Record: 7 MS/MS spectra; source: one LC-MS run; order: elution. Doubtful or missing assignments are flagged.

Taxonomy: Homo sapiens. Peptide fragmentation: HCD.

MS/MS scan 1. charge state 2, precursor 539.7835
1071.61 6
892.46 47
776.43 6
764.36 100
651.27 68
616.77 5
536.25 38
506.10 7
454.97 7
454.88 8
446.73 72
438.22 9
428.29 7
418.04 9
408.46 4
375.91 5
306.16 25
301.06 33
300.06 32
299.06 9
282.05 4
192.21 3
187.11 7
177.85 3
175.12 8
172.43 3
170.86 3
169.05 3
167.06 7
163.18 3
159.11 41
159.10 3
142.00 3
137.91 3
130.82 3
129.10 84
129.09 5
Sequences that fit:
#1 VSKIDTEMR 0.99
Calculated monoisotopic mass: 1077.5488 Da | Protein: V-type proton ATPase subunit d 2 (ATP6V0D2, Q8N8Y2) | Precursor neutral mass: 1077.552 Da
Matched peaks:
1071.61 6 = ?
892.46 47 = y(7)
776.43 6 = ?
764.36 100 = y(6)
651.27 68 = y(5)
616.77 5 = ?
536.25 38 = y(4)
506.10 7 = ?
454.97 7 = ?
454.88 8 = ?
446.73 72 = y(7)++
438.22 9 = y(7)-NH3++
428.29 7 = b(4)
418.04 9 = ?
408.46 4 = ?
375.91 5 = ?
306.16 25 = y(2)
301.06 33 = ?
300.06 32 = ?
299.06 9 = ?
282.05 4 = ?
192.21 3 = ?
187.11 7 = b(2)
177.85 3 = ?
175.12 8 = y(1)
172.43 3 = ?
170.86 3 = ?
169.05 3 = ?
167.06 7 = ?
163.18 3 = ?
159.11 41 = a(2)
159.10 3 = ?
142.00 3 = ?
137.91 3 = ?
130.82 3 = ?
129.10 84 = ?
129.09 5 = ?

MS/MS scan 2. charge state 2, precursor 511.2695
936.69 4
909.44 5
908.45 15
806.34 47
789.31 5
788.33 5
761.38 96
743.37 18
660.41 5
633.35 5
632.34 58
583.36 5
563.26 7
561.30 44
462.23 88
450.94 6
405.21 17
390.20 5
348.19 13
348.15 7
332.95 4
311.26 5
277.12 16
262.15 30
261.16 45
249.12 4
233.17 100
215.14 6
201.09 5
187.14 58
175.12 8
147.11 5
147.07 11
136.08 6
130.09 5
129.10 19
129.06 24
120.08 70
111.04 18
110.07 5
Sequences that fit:
#1 LFEAVGGSGGK 0.99
Calculated monoisotopic mass: 1020.5240 Da | Protein: V-type proton ATPase subunit d 2 (ATP6V0D2, Q8N8Y2) | Precursor neutral mass: 1020.524 Da
Matched peaks:
936.69 4 = ?
909.44 5 = ?
908.45 15 = y(10)
806.34 47 = ?
789.31 5 = ?
788.33 5 = ?
761.38 96 = b(8)
743.37 18 = b(8)-H2O
660.41 5 = ?
633.35 5 = ?
632.34 58 = y(8)
583.36 5 = ?
563.26 7 = ?
561.30 44 = y(7)
462.23 88 = y(6)
450.94 6 = ?
405.21 17 = y(5)
390.20 5 = b(3)
348.19 13 = y(4)
348.15 7 = internal FEA
332.95 4 = ?
311.26 5 = ?
277.12 16 = internal FE
262.15 30 = ?
261.16 45 = b(2)
249.12 4 = internal FE-CO
233.17 100 = a(2)
215.14 6 = ?
201.09 5 = internal EA
187.14 58 = ?
175.12 8 = ?
147.11 5 = y(1)
147.07 11 = ?
136.08 6 = ?
130.09 5 = y(1)-NH3
129.10 19 = y(1)-H2O
129.06 24 = ?
120.08 70 = imm(F)
111.04 18 = ?
110.07 5 = ?

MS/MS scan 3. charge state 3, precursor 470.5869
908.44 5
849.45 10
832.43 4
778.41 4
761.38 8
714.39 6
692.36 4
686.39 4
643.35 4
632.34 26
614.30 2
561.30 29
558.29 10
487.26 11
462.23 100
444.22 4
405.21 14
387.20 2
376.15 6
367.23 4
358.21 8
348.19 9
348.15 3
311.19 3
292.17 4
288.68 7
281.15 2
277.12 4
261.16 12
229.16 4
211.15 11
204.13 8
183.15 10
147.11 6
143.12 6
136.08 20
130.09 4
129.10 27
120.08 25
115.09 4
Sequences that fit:
#1 YKPLFEAVGGSGGK 0.99
Calculated monoisotopic mass: 1408.7351 Da | Protein: V-type proton ATPase subunit d 2 (ATP6V0D2, Q8N8Y2) | Precursor neutral mass: 1408.739 Da
Matched peaks:
908.44 5 = y(10)
849.45 10 = b(7)
832.43 4 = ?
778.41 4 = b(6)
761.38 8 = y(9)
714.39 6 = ?
692.36 4 = ?
686.39 4 = ?
643.35 4 = ?
632.34 26 = y(8)
614.30 2 = ?
561.30 29 = y(7)
558.29 10 = internal PLFEA
487.26 11 = internal PLFE
462.23 100 = y(6)
444.22 4 = y(6)-H2O
405.21 14 = y(5)
387.20 2 = y(5)-H2O
376.15 6 = ?
367.23 4 = ?
358.21 8 = internal PLF
348.19 9 = y(4)
348.15 3 = ?
311.19 3 = ?
292.17 4 = b(2)
288.68 7 = ?
281.15 2 = y(7)++
277.12 4 = internal FE
261.16 12 = y(3)
229.16 4 = ?
211.15 11 = internal PL
204.13 8 = y(2)
183.15 10 = internal PL-CO
147.11 6 = y(1)
143.12 6 = ?
136.08 20 = imm(Y)
130.09 4 = y(1)-NH3
129.10 27 = y(1)-H2O
120.08 25 = imm(F)
115.09 4 = ?

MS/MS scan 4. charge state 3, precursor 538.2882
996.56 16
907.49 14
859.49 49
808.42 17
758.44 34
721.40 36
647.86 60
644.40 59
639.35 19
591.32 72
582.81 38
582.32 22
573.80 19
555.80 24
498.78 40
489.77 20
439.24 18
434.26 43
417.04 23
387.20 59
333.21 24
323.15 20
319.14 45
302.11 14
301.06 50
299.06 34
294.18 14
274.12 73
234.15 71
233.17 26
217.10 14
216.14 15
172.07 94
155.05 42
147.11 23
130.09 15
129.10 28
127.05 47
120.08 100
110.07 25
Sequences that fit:
#1 GNFLANHTNPLTVSK 0.99
Calculated monoisotopic mass: 1611.8369 Da | Protein: V-type proton ATPase subunit d 2 (ATP6V0D2, Q8N8Y2) | Precursor neutral mass: 1611.843 Da
Matched peaks:
996.56 16 = y(9)
907.49 14 = ?
859.49 49 = y(8)
808.42 17 = ?
758.44 34 = y(7)
721.40 36 = y(13)++
647.86 60 = y(12)++
644.40 59 = y(6)
639.35 19 = ?
591.32 72 = y(11)++
582.81 38 = y(11)-NH3++
582.32 22 = ?
573.80 19 = ?
555.80 24 = y(10)++
498.78 40 = y(9)++
489.77 20 = y(9)-H2O++
439.24 18 = ?
434.26 43 = y(4)
417.04 23 = ?
387.20 59 = ?
333.21 24 = y(3)
323.15 20 = internal ANH
319.14 45 = b(3)
302.11 14 = b(3)-NH3
301.06 50 = ?
299.06 34 = ?
294.18 14 = ?
274.12 73 = ?
234.15 71 = y(2)
233.17 26 = ?
217.10 14 = ?
216.14 15 = y(2)-H2O
172.07 94 = b(2)
155.05 42 = b(2)-NH3
147.11 23 = y(1)
130.09 15 = y(1)-NH3
129.10 28 = y(1)-H2O
127.05 47 = ?
120.08 100 = imm(F)
110.07 25 = imm(H)

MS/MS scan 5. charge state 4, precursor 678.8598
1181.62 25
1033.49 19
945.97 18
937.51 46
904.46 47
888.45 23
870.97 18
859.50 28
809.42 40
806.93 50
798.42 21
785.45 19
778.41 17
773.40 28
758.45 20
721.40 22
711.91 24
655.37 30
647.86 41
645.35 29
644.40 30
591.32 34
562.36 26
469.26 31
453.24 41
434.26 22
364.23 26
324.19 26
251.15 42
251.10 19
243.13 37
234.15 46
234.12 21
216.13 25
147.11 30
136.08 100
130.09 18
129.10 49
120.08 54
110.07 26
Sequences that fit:
#1 KIHLQTTDYGNFLANHTNPLTVSK 0.99
Calculated monoisotopic mass: 2711.4031 Da | Protein: V-type proton ATPase subunit d 2 (ATP6V0D2, Q8N8Y2) | Precursor neutral mass: 2711.410 Da
Matched peaks:
1181.62 25 = y(11)
1033.49 19 = ?
945.97 18 = y(17)++
937.51 46 = b(8)
904.46 47 = ?
888.45 23 = y(16)++
870.97 18 = ?
859.50 28 = y(8)
809.42 40 = ?
806.93 50 = y(15)++
798.42 21 = y(15)-NH3++
785.45 19 = ?
778.41 17 = ?
773.40 28 = ?
758.45 20 = y(7)
721.40 22 = y(13)++
711.91 24 = ?
655.37 30 = ?
647.86 41 = y(12)++
645.35 29 = ?
644.40 30 = y(6)
591.32 34 = y(11)++
562.36 26 = ?
469.26 31 = b(8)++
453.24 41 = ?
434.26 22 = y(4)
364.23 26 = internal IHL
324.19 26 = ?
251.15 42 = internal IH
251.10 19 = ?
243.13 37 = ?
234.15 46 = y(2)
234.12 21 = ?
216.13 25 = y(2)-H2O
147.11 30 = y(1)
136.08 100 = imm(Y)
130.09 18 = y(1)-NH3
129.10 49 = y(1)-H2O
120.08 54 = imm(F)
110.07 26 = imm(H)

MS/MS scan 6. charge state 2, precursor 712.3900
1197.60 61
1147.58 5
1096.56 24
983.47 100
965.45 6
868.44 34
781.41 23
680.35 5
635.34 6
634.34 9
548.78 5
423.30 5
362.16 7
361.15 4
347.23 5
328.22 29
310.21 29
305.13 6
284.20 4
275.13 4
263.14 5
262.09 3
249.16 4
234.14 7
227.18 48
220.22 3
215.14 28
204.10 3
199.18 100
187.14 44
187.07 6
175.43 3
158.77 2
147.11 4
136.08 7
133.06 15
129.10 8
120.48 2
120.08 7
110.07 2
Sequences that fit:
#1 IITLN(+0.98)SFGTELSK 0.50
#2 IITIN(+0.98)SFGTELSK 0.50
The I/L forms fit the peaks equally well.
Precursor neutral mass: 1422.765 Da
Matched peaks, taking the likeliest candidate:
1197.60 61 = y(11)
1147.58 5 = ?
1096.56 24 = y(10)
983.47 100 = y(9)
965.45 6 = y(9)-H2O
868.44 34 = y(8)
781.41 23 = y(7)
680.35 5 = ?
635.34 6 = ?
634.34 9 = y(6)
548.78 5 = y(10)++
423.30 5 = b(4)-H2O
362.16 7 = ?
361.15 4 = ?
347.23 5 = y(3)
328.22 29 = b(3)
310.21 29 = b(3)-H2O
305.13 6 = ?
284.20 4 = ?
275.13 4 = ?
263.14 5 = ?
262.09 3 = ?
249.16 4 = ?
234.14 7 = y(2)
227.18 48 = b(2)
220.22 3 = ?
215.14 28 = internal IT
204.10 3 = ?
199.18 100 = a(2)
187.14 44 = internal IT-CO
187.07 6 = ?
175.43 3 = ?
158.77 2 = ?
147.11 4 = y(1)
136.08 7 = ?
133.06 15 = ?
129.10 8 = y(1)-H2O
120.48 2 = ?
120.08 7 = imm(F)
110.07 2 = ?

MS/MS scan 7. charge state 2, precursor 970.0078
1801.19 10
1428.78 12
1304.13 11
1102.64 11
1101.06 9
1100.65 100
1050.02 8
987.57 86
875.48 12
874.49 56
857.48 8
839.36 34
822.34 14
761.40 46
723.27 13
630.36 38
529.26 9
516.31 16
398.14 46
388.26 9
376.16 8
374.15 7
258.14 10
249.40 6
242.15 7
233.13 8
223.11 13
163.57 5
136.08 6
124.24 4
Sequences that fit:
#1 SYM(+15.99)IDNVILLMNGALQK 0.99
Calculated monoisotopic mass: 1937.9955 Da | Protein: V-type proton ATPase subunit d 2 (ATP6V0D2, Q8N8Y2) | Precursor neutral mass: 1938.001 Da
Matched peaks:
1801.19 10 = ?
1428.78 12 = y(13)
1304.13 11 = ?
1102.64 11 = ?
1101.06 9 = ?
1100.65 100 = y(10)
1050.02 8 = ?
987.57 86 = y(9)
875.48 12 = ?
874.49 56 = y(8)
857.48 8 = ?
839.36 34 = b(7)
822.34 14 = b(7)-NH3
761.40 46 = y(7)
723.27 13 = b(6)-NH3
630.36 38 = y(6)
529.26 9 = ?
516.31 16 = y(5)
398.14 46 = b(3)
388.26 9 = y(3)
376.16 8 = ?
374.15 7 = internal MNGA
258.14 10 = y(2)-NH3
249.40 6 = ?
242.15 7 = internal LQ
233.13 8 = ?
223.11 13 = a(2)
163.57 5 = ?
136.08 6 = imm(Y)
124.24 4 = ?